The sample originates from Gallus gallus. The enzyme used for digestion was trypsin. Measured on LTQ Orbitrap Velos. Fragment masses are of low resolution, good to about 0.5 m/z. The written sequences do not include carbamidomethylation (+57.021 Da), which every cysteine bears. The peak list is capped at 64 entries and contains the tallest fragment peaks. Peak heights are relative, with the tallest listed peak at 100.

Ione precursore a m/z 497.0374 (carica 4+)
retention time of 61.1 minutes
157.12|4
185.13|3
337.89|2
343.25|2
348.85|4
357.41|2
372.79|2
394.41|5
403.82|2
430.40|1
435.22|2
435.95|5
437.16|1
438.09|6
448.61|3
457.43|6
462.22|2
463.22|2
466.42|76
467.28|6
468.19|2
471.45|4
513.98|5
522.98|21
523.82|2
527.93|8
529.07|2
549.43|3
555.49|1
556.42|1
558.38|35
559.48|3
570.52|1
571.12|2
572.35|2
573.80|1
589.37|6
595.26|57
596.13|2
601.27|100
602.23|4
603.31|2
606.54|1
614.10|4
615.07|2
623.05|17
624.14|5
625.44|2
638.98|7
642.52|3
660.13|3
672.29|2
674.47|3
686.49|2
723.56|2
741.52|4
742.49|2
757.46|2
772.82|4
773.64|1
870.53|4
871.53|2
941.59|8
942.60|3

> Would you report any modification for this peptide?
No modification to report.

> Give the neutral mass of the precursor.
1984.120 Da, the result of (m/z minus 1.00728) times 4.

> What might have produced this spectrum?
AIEKLSVEALGSLGGDLKGK
Confidence in the match: 99%

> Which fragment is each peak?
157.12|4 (a2)
185.13|3 (b2)
337.89|2 (?)
343.25|2 (?)
348.85|4 (?)
357.41|2 (?)
372.79|2 (?)
394.41|5 (?)
403.82|2 (?)
430.40|1 (?)
435.22|2 (?)
435.95|5 (b8(2+))
437.16|1 (?)
438.09|6 (?)
448.61|3 (?)
457.43|6 (?)
462.22|2 (?)
463.22|2 (?)
466.42|76 (y10(2+))
467.28|6 (?)
468.19|2 (?)
471.45|4 (?)
513.98|5 (?)
522.98|21 (y11(2+))
523.82|2 (?)
527.93|8 (b10(2+))
529.07|2 (?)
549.43|3 (?)
555.49|1 (?)
556.42|1 (?)
558.38|35 (y12(2+) or y17(3+))
559.48|3 (?)
570.52|1 (?)
571.12|2 (?)
572.35|2 (?)
573.80|1 (?)
589.37|6 (?)
595.26|57 (?)
596.13|2 (?)
601.27|100 (y18(3+))
602.23|4 (?)
603.31|2 (?)
606.54|1 (?)
614.10|4 (?)
615.07|2 (?)
623.05|17 (y13(2+))
624.14|5 (?)
625.44|2 (?)
638.98|7 (?)
642.52|3 (b6)
660.13|3 (?)
672.29|2 (?)
674.47|3 (y7)
686.49|2 (?)
723.56|2 (?)
741.52|4 (b7)
742.49|2 (b7 M+1)
757.46|2 (?)
772.82|4 (?)
773.64|1 (?)
870.53|4 (b8)
871.53|2 (b8 M+1)
941.59|8 (b9)
942.60|3 (b9 M+1)

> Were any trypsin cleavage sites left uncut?
Missed after K4 and K18; count 2.